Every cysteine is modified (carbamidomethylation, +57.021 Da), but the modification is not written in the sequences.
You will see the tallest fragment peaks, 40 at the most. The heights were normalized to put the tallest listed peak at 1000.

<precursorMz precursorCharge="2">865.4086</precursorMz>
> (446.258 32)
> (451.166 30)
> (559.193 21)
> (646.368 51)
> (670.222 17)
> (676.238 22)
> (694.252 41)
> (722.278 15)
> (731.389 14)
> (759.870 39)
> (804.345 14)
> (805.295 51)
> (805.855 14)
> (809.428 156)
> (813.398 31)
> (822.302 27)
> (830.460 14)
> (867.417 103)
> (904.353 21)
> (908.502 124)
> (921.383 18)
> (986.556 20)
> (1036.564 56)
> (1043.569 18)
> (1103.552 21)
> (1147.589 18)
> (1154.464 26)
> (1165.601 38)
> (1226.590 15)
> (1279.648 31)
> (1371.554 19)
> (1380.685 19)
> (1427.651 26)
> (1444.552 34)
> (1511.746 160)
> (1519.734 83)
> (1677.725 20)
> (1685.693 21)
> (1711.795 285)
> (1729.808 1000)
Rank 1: QGDEEQGGVVQILDDK
P(correct): 90%
Molecular formula: C71H116N20O30; Monoisotopic mass: 1728.8166 Da; Bonds covered: 5 of 15; Measured neutral mass: 1728.803 Da; Order not shown by the fragments: Q1-E5, G8-V9, Q11-K16
Explained peaks:
mz,ion
731.389,y(6)
830.460,y(7)
986.556,y(9)
1043.569,y(10)
559.193,b(5)
670.222,b(6)-NH3
1729.808,parent

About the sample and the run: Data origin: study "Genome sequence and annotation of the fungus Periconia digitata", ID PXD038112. This one is from Periconia digitata. Sample conditions: strain: Y3 (CNCM I-4278); material: mycelium. Protease: trypsin. The data come from timsTOF Pro.